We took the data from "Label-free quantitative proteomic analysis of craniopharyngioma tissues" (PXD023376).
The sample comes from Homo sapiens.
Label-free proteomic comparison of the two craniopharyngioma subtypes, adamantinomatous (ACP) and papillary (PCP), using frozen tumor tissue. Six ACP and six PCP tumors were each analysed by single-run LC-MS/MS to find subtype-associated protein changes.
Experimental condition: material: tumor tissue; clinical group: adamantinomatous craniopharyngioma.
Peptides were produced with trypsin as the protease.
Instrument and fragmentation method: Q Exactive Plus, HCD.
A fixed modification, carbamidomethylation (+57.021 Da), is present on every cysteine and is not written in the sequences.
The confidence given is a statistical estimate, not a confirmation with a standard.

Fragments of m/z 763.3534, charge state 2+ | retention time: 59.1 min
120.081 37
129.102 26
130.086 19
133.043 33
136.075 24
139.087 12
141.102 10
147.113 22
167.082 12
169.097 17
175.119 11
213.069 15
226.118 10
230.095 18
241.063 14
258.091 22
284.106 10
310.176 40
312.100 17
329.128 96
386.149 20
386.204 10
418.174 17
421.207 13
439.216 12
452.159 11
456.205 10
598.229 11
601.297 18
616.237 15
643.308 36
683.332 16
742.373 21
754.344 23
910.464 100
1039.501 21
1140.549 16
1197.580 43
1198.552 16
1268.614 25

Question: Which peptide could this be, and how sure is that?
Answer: CPAGTEPAVGFEYK
Chance of being right: 0.99

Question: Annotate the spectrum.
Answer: 147.113 y1 +K; 310.176 y2 +Y; 439.216 y3 +E; 643.308 y5 +GF; 742.373 y6 +V; 910.464 y8 +PA; 1039.501 y9 +E; 1140.549 y10 +T; 1197.580 y11 +G; 1268.614 y12 +A; 683.332 y13++ +P; 258.091 b2 +CP; 329.128 b3 +A; 386.149 b4 +G; 616.237 b6 +TE; 129.102 y1-H2O; 130.086 y1-NH3; 421.207 y3-H2O; 598.229 b6-H2O; 133.043 a1; 230.095 a2; 754.344 p-H2O++; 141.102 internal-PA-CO; 169.097 internal-PA; 226.118 internal-PAG; 456.205 internal-PAGTE; 601.297 internal-PAVGFE; 120.081 imm F; 136.075 imm Y

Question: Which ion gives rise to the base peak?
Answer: The annotation at m/z 910.464 is y8, which stands for the last 8 residues (PAVGFEYK), charge 1+.

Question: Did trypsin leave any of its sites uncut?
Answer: No.

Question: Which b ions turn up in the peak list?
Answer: b2, b3, b4 and b6.